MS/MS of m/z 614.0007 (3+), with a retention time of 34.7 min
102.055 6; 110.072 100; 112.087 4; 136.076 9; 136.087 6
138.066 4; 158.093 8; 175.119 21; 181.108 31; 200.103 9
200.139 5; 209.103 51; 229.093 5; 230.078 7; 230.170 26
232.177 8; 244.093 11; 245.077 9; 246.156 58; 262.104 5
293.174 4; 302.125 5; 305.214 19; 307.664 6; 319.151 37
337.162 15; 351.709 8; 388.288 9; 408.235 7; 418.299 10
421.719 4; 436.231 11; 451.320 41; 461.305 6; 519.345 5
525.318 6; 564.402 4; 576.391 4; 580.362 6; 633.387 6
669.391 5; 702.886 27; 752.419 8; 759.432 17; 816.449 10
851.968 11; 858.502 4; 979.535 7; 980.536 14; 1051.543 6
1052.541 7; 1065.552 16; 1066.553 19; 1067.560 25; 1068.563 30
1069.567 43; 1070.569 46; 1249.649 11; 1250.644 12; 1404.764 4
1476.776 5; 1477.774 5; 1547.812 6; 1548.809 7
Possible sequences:
  HAQVPEEARELEK[+304.2071], probability 0.99
PTMs: a TMTpro tag on K13 | Calculated mass: 1838.9811 Da | Bond coverage: 7 of 12 | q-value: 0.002 | Organism: Arabidopsis thaliana | Order not shown by the fragments: P5-E7, A8-L11
Peak identities: imm(E) at 102.055; imm(H) at 110.072; imm(R-NH3) at 112.087; a2 at 181.108; b2 at 209.103; tag ion at 305.214; b3-H2O at 319.151; b3 at 337.162; a4 at 408.235; b4 at 436.231; y1 at 451.320; y6(2+) at 525.318; y2 at 580.362; y9(2+) at 702.886; y10(2+) at 752.419; y11(2+) at 816.449; y12(2+) at 851.968; y9 at 1404.764

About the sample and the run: In terms of species, the sample is from Arabidopsis thaliana. Sample details: material: seedlings; medium: MS solid medium. The enzyme used for digestion was trypsin. Which instrument and fragmentation? Q Exactive HF and HCD.